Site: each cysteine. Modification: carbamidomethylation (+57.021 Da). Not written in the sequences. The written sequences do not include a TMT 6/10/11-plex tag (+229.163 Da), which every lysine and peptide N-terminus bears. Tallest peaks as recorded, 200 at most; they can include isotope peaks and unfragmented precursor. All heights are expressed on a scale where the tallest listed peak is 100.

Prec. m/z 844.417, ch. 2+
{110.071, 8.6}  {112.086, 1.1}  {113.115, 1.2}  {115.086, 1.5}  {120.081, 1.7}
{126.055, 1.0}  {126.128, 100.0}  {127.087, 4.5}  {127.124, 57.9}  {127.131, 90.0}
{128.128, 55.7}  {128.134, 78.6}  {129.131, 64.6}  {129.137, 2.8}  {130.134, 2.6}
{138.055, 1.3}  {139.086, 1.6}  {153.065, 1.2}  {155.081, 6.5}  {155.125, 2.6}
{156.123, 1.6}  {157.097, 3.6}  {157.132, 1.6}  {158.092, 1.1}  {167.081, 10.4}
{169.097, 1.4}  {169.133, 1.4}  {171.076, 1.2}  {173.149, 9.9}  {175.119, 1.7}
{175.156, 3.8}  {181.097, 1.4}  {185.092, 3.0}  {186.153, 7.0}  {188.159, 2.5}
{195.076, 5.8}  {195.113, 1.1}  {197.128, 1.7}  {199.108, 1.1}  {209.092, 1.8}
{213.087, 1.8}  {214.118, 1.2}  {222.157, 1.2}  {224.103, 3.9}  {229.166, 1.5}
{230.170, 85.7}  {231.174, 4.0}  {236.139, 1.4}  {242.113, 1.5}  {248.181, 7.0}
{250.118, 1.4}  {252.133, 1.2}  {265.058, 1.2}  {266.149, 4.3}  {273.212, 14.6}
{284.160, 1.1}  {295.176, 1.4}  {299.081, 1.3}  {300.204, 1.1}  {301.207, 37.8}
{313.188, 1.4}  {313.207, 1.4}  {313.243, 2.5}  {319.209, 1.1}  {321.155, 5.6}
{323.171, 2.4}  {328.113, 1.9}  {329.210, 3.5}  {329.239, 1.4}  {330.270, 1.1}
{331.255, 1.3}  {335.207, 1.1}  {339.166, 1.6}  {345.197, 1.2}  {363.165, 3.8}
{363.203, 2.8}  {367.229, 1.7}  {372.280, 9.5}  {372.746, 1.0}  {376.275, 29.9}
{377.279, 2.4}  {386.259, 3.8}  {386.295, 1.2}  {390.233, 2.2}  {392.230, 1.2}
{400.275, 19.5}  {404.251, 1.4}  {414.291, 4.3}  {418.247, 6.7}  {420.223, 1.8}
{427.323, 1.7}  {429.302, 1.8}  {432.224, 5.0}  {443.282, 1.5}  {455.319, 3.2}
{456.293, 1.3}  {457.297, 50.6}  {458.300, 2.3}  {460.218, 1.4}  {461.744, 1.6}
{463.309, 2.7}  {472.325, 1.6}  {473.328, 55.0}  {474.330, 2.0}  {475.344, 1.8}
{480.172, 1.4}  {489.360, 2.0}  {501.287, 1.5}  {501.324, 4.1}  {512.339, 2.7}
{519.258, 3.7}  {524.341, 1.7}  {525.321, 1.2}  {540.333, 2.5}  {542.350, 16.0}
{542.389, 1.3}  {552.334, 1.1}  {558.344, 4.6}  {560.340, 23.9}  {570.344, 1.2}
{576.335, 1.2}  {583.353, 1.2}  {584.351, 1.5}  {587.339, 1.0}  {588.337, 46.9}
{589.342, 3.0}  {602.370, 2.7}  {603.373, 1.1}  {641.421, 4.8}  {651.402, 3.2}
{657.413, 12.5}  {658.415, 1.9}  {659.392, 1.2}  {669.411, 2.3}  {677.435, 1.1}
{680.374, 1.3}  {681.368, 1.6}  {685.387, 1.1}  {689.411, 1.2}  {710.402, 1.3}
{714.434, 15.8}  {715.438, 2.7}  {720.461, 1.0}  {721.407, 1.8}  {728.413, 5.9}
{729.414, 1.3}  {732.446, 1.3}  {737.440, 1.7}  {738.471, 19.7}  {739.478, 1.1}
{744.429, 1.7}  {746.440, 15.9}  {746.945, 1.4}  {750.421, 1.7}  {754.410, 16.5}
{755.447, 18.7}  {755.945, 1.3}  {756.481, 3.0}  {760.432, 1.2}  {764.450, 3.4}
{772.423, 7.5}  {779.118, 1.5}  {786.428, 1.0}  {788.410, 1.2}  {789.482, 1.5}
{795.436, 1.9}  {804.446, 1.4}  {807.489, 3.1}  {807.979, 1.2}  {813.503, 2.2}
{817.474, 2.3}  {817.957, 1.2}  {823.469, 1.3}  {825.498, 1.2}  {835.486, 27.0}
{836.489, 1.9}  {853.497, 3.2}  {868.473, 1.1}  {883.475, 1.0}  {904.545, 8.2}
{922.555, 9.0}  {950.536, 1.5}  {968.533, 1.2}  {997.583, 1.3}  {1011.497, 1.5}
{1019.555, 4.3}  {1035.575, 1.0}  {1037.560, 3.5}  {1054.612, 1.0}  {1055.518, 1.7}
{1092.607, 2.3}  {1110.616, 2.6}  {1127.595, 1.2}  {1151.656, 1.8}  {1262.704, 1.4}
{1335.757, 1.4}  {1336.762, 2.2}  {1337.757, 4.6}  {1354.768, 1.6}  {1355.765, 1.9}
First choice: AVGMPS[Phospho]PVS[Phospho]PK
Confidence: 99%
Elemental formula: C63[13C]8H122N14[15N]2O24P2S | Calculated monoisotopic mass: 1686.8223 Da | Share of listed intensity explained: 67% | Bonds covered: 7 of 10
Ion assignments:
m/z 376.275: y(1)
m/z 473.328: y(2)
m/z 301.207: b(1)
m/z 400.275: b(2)
m/z 457.297: b(3)
m/z 588.337: b(4)
m/z 685.387: b(5)
m/z 455.319: y(2)-H2O
m/z 542.350: y(3)-H3PO4
m/z 641.421: y(4)-H3PO4
m/z 738.471: y(5)-H3PO4
m/z 754.410: b(6)-H3PO4
m/z 950.536: b(8)-H3PO4
m/z 273.212: a(1)
m/z 372.280: a(2)
m/z 429.302: a(3)
m/z 560.340: a(4)
m/z 795.436: p-H3PO4^2
m/z 157.097: internal-VG
m/z 169.133: internal-PV-CO
m/z 197.128: internal-PV
m/z 265.058: internal-PS[Phospho]
m/z 230.170: cleaved tag
m/z 126.128: reporter
m/z 127.124: reporter
m/z 127.131: reporter
m/z 128.128: reporter
m/z 128.134: reporter
m/z 129.131: reporter
m/z 129.137: reporter
m/z 130.134: reporter
m/z 231.174: cleaved tag iso1
m/z 377.279: y(1) iso1
m/z 458.300: b(3) iso1
m/z 474.330: y(2) iso1
m/z 589.342: b(4) iso1
m/z 739.478: y(5)-H3PO4 iso1

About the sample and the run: This one is from Homo sapiens. The sample was digested using trypsin. The mass spectrometer used for acquisition was Q Exactive.